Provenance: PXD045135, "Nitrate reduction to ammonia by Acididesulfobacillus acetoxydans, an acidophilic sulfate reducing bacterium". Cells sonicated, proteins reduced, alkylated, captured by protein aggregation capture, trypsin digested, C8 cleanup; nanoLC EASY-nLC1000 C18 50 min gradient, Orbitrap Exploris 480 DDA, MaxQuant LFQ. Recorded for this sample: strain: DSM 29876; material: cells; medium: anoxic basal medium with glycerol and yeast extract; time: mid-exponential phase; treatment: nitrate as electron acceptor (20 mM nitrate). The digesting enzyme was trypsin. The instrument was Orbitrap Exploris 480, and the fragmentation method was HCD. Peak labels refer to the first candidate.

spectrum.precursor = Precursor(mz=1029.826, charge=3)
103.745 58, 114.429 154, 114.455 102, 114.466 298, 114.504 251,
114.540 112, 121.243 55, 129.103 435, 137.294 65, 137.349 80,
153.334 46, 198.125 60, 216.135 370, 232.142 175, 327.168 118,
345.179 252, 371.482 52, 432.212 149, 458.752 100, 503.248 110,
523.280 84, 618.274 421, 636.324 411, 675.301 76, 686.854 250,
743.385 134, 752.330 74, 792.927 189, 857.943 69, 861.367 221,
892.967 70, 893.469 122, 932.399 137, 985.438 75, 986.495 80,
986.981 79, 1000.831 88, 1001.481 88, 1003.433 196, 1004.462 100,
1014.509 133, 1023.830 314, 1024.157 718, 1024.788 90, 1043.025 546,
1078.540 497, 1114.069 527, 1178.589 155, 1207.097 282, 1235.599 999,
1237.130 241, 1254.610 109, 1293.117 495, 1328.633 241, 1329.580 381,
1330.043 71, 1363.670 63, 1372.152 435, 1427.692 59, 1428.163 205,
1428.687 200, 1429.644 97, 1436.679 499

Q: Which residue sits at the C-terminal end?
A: Arginine, R.

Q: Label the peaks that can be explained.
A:
y2	232.142
y8++	458.752
y9++	523.280
y11++	636.324
y12++	686.854
y13++	743.385
y14++	792.927
y16++	892.967
y19++	1014.509
y20++	1043.025
y21++	1078.540
y22++	1114.069
y23++	1178.589
y24++	1207.097
y25++	1235.599
y26++	1293.117
y28++	1372.152
y29++	1436.679
b2	216.135
b3	345.179
b4	432.212
b5	503.248
b6	618.274
b7	675.301
b9	861.367
b10	932.399
b11	1003.433
b17++	752.330
b27++	1328.633
b29++	1428.687
y11-NH3	1254.610
y29-H2O++	1427.692
y29-NH3++	1428.163
b2-H2O	198.125
b3-H2O	327.168
b11-H2O	985.438
precursor-H2O+++	1023.830
precursor-NH3+++	1024.157
y16++ 13C	893.469

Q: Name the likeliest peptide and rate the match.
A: SKESADGGEAAGGGEAEVLTPEEQLSRAEGR [99%]

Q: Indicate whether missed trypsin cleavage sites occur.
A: Yes, 2; the enzyme did not cut after K2 and R27.

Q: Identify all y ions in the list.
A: y2, y8, y9, y11, y12, y13, y14, y16, y19, y20, y21, y22, y23, y24, y25, y26, y28 and y29.

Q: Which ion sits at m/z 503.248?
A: m/z 503.248 is identified as b5, representing the first 5 residues (SKESA), charge 1+.

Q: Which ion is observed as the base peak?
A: Ion y25++ is the peak at m/z 1235.599: the last 25 residues (GGEAAGGGEAEVLTPEEQLSRAEGR), charge 2+.